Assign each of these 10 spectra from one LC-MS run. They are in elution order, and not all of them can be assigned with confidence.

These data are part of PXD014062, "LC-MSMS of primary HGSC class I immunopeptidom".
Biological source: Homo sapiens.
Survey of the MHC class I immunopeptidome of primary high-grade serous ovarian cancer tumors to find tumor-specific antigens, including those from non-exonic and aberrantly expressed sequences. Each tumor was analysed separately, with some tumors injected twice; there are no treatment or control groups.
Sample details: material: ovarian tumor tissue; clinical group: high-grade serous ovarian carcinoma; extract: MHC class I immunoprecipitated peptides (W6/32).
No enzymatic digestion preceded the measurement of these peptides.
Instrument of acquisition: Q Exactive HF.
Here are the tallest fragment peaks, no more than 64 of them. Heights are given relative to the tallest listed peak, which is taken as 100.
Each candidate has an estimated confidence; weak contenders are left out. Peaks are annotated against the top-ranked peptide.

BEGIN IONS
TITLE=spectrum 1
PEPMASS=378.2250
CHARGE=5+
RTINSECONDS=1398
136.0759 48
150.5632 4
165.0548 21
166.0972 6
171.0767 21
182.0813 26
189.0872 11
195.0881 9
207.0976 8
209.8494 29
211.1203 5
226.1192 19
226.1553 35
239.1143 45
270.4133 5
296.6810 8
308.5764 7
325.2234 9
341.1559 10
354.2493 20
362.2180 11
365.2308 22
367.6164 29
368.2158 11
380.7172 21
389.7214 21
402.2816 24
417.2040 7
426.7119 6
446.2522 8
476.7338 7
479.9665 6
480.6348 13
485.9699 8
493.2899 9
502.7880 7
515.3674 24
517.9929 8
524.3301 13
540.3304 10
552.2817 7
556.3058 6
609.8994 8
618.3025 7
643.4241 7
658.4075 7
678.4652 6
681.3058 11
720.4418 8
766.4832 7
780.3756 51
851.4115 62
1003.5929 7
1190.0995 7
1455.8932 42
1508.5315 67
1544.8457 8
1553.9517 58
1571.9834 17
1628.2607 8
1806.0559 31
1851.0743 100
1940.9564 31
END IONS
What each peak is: 207.0976 [y2 +ST] | 239.1143 [b2 +HT] | 296.6810 [b5²⁺ +PKK] | 389.7214 [b6²⁺ +W] | 1003.5929 [b8 +PK] | 1455.8932 [b12] | 485.9699 [b12³⁺] | 189.0872 [y2-H2O] | 446.2522 [b4-H2O] | 380.7172 [b6-H2O²⁺] | 493.2899 [b8-H2O²⁺] | 211.1203 [a2]
Top hit: HTPKKWPKKPKVPQST (prob. 90%)
Modifications: none
Calculated mass: 1886.0890 Da
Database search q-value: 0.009
Protein: Ribosomal L1 domain-containing protein 1 (RSL1D1, O76021)
Residues the ladder does not order: H1-T2, P3-K5, P7-K8, K9-V12, P13-Q14, S15-T16

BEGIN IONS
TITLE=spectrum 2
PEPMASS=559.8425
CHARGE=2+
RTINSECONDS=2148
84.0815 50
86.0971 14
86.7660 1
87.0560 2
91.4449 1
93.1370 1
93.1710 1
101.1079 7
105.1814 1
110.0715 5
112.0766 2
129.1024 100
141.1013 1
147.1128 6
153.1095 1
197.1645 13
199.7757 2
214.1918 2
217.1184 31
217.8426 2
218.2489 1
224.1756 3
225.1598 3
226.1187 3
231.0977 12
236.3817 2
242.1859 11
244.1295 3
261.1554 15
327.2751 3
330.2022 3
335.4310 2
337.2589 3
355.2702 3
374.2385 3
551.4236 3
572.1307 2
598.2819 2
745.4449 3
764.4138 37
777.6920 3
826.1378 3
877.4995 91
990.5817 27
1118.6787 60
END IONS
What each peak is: 147.1128 [y1 +K] | 261.1554 [y2 +N] | 374.2385 [y3 +L] | 764.4138 [y7] | 877.4995 [y8 +I] | 990.5817 [y9 +I] | 242.1859 [b2 +KI] | 355.2702 [b3 +I] | 745.4449 [b7] | 129.1024 [y1-H2O] | 244.1295 [y2-NH3] | 224.1756 [b2-H2O] | 225.1598 [b2-NH3] | 337.2589 [b3-H2O] | 101.1079 [a1] | 214.1918 [a2] | 327.2751 [a3] | 1118.6787 [parent] | 84.0815 [immonium K-NH3] | 86.0971 [immonium L/I] | 87.0560 [immonium N]
Top hit: KIISTTTLNK (prob. 99%)
Modifications: none
Calculated mass: 1117.6707 Da
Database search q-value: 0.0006
Protein: Keratin, type II cytoskeletal 4 (KRT4, P19013)
Residues the ladder does not order: S4-T7

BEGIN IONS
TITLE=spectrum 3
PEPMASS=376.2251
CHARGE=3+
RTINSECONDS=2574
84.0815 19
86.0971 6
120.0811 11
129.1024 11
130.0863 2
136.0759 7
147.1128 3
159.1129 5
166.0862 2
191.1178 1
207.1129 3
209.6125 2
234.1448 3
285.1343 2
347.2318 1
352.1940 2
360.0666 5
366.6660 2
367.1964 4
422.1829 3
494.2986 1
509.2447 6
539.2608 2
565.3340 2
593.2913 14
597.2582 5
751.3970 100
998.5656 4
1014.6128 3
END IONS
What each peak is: 147.1128 [y1 +K] | 234.1448 [y2 +S] | 347.2318 [y3 +I] | 494.2986 [y4 +F] | 565.3340 [y5 +A] | 998.5656 [y9] | 129.1024 [y1-H2O] | 130.0863 [y1-NH3] | 84.0815 [immonium K-NH3] | 86.0971 [immonium L/I] | 120.0811 [immonium F]
Top hit: KSFAKAFISK (prob. 90%)
Modifications: none
Calculated mass: 1125.6546 Da
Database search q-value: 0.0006
Protein: von Willebrand factor (VWF, P04275)
Residues the ladder does not order: S2-K5

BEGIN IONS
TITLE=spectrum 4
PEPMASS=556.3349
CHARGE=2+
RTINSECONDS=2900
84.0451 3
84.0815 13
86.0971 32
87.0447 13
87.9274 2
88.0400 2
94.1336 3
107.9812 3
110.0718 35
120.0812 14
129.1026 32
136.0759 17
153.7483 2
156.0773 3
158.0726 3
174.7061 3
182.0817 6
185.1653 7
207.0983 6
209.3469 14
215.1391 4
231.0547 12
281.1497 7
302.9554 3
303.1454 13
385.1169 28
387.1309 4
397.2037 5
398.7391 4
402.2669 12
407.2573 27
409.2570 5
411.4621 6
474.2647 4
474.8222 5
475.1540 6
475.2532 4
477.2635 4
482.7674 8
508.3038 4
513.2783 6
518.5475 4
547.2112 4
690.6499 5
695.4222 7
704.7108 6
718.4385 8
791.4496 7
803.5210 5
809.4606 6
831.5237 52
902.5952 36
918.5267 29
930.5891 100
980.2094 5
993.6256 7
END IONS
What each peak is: 182.0817 [y1 +Y] | 281.1497 [y2 +V] | 718.4385 [b6] | 831.5237 [b7 +L] | 930.5891 [b8 +V] | 809.4606 [y7-H2O] | 407.2573 [b7-H2O²⁺] | 902.5952 [a8] | 84.0815 [immonium K-NH3] | 86.0971 [immonium L/I] | 120.0812 [immonium F] | 136.0759 [immonium Y]
Top hit: KRGFTKLVY (prob. 50%); RKGFTKLVY (prob. 40%)
The evidence is split between these peptides.

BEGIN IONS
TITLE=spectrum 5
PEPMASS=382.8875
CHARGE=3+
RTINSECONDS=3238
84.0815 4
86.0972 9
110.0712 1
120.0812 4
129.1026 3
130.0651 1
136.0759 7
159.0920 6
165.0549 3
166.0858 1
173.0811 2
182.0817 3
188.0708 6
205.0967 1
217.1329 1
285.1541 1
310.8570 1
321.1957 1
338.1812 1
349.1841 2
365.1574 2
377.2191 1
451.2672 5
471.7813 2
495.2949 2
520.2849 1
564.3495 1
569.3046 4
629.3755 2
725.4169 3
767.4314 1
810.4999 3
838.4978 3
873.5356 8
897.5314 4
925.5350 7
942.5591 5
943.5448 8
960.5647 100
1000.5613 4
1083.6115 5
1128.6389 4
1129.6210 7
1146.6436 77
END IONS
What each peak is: 205.0967 [y1 +W] | 942.5591 [b8] | 471.7813 [b8²⁺] | 569.3046 [b5-NH3] | 725.4169 [b6-NH3] | 838.4978 [b7-NH3] | 925.5350 [b8-NH3] | 377.2191 [parent-NH3³⁺] | 1146.6436 [parent] | 86.0972 [immonium L/I] | 159.0920 [immonium W]
Top hit: SRSRVRLSW (prob. 60%)

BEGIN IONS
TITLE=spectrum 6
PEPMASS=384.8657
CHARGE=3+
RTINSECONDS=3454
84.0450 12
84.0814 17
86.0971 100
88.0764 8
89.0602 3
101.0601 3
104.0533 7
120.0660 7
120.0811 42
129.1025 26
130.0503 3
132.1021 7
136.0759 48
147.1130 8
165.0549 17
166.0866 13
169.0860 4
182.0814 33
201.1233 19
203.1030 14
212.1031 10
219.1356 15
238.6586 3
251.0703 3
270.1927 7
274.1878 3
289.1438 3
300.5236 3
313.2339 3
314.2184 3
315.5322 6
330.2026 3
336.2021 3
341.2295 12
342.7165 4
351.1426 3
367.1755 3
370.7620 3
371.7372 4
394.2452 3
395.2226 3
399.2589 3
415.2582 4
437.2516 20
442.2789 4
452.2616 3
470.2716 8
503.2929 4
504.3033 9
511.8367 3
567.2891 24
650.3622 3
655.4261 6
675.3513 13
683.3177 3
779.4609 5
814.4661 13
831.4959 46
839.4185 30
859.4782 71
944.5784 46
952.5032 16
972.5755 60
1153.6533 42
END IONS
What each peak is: 182.0814 [y1 +Y] | 437.2516 [y3 +VR] | 683.3177 [y5 +DM] | 839.4185 [y6 +R] | 952.5032 [y7 +I] | 470.2716 [b4] | 452.2616 [b4-H2O] | 567.2891 [b5-H2O] | 442.2789 [a4] | 341.2295 [int. AIR] | 84.0450 [immonium E-H2O] | 86.0971 [immonium L/I] | 104.0533 [immonium M] | 136.0759 [immonium Y]
Top hit: EAIRDMVRY (prob. 99%)
Modifications: none
Calculated mass: 1151.5757 Da
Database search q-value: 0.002
Protein: N-lysine methyltransferase SMYD2 (SMYD2, Q9NRG4)
Residues the ladder does not order: E1-A2, D5-M6, V7-R8

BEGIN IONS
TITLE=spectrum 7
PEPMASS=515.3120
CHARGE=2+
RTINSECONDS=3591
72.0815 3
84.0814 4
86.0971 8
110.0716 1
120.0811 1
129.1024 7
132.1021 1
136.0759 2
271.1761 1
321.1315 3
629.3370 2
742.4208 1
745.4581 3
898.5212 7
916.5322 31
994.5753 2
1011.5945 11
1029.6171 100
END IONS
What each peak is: 132.1021 [y1 +L] | 745.4581 [y7] | 629.3370 [b6] | 742.4208 [b7 +I] | 898.5212 [b8 +R] | 271.1761 [y2-NH3] | 1029.6171 [parent] | 86.0971 [immonium L/I]
Top hit: QRSSGIIRL (prob. 90%)
Modifications: none
Calculated mass: 1028.6091 Da
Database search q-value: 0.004
Protein: Tight junction protein 1 (TJP1, Q07157)
Residues the ladder does not order: Q1-R2, S3-I6

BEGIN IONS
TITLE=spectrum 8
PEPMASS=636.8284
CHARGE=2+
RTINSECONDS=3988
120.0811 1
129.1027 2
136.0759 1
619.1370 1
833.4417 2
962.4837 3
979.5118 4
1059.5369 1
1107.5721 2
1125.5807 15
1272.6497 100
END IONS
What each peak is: 1059.5369 [y8] | 979.5118 [b8] | 1107.5721 [b9 +Q] | 833.4417 [b7-NH3] | 962.4837 [b8-NH3] | 1272.6497 [parent] | 120.0811 [immonium F] | 136.0759 [immonium Y]
Top hit: GRFLRGYEQF (prob. 90%)
Modifications: none
Calculated mass: 1271.6411 Da
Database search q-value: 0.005
Protein: HLA class I histocompatibility antigen, alpha chain E (HLA-E, P13747)
Residues the ladder does not order: G1-R2, F3-E8

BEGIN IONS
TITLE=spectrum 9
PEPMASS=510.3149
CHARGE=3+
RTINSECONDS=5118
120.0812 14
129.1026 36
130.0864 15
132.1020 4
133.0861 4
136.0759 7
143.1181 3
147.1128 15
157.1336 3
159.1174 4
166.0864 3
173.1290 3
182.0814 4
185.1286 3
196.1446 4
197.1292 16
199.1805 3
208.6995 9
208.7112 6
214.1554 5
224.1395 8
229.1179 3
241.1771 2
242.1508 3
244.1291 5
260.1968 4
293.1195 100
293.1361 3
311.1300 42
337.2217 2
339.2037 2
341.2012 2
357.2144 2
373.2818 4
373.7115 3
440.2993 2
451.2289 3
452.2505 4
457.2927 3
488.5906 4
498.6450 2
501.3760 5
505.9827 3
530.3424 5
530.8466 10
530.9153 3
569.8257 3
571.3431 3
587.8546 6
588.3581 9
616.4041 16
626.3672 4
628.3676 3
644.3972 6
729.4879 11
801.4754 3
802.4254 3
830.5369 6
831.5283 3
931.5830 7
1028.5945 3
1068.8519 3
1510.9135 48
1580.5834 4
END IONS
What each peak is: 147.1128 [y1 +K] | 260.1968 [y2 +L] | 373.2818 [y3 +L] | 501.3760 [y4 +K] | 616.4041 [y5 +D] | 729.4879 [y6 +L] | 830.5369 [y7 +T] | 931.5830 [y8 +T] | 530.3424 [y9²⁺ +K] | 587.8546 [y10²⁺ +D] | 644.3972 [y11²⁺ +I] | 242.1508 [b2 +QL] | 129.1026 [y1-H2O] | 130.0864 [y1-NH3] | 457.2927 [y8-H2O²⁺] | 224.1395 [b2-H2O] | 337.2217 [b3-H2O] | 452.2505 [b4-H2O] | 341.2012 [b6-H2O²⁺] | 569.8257 [b10-H2O²⁺] | 626.3672 [b11-H2O²⁺] | 214.1554 [a2] | 357.2144 [int. IDK]
Top hit: QLIDKTTLDKLLK (prob. 99%)
Modifications: none
Calculated mass: 1527.9236 Da
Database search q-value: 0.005
Protein: Desmoplakin (DSP, P15924)
Residues the ladder does not order: Q1-L2

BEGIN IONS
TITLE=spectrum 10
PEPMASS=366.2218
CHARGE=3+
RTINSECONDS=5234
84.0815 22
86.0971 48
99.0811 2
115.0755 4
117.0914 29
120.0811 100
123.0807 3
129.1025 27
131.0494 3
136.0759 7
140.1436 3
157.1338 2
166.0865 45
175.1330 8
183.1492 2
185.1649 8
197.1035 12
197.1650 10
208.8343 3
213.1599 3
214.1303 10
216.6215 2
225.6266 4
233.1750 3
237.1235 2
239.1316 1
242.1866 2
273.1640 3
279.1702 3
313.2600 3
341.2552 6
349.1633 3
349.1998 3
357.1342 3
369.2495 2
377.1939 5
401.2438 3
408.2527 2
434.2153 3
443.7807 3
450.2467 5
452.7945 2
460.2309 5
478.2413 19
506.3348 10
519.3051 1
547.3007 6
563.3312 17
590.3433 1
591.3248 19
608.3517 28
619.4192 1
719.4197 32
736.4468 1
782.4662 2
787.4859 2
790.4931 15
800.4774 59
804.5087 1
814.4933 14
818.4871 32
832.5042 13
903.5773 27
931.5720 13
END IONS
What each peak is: 166.0865 [y1 +F] | 279.1702 [y2 +L] | 506.3348 [y4 +KV] | 619.4192 [y5 +I] | 214.1303 [b2 +GR] | 377.1939 [b3 +Y] | 478.2413 [b4 +T] | 591.3248 [b5 +I] | 719.4197 [b6 +K] | 818.4871 [b7 +V] | 931.5720 [b8 +L] | 197.1035 [b2-NH3] | 460.2309 [b4-H2O] | 800.4774 [b7-H2O] | 349.1998 [a3] | 450.2467 [a4] | 563.3312 [a5] | 790.4931 [a7] | 903.5773 [a8] | 185.1649 [int. VL-CO] | 213.1599 [int. VL] | 242.1866 [int. IK] | 341.2552 [int. IKV] | 84.0815 [immonium K-NH3] | 86.0971 [immonium L/I] | 120.0811 [immonium F] | 136.0759 [immonium Y]
Top hit: GRYTIKVLF (prob. 99%)
Modifications: none
Calculated mass: 1095.6441 Da
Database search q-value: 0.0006
Protein: Filamin-B (FLNB, O75369)
Residues the ladder does not order: G1-R2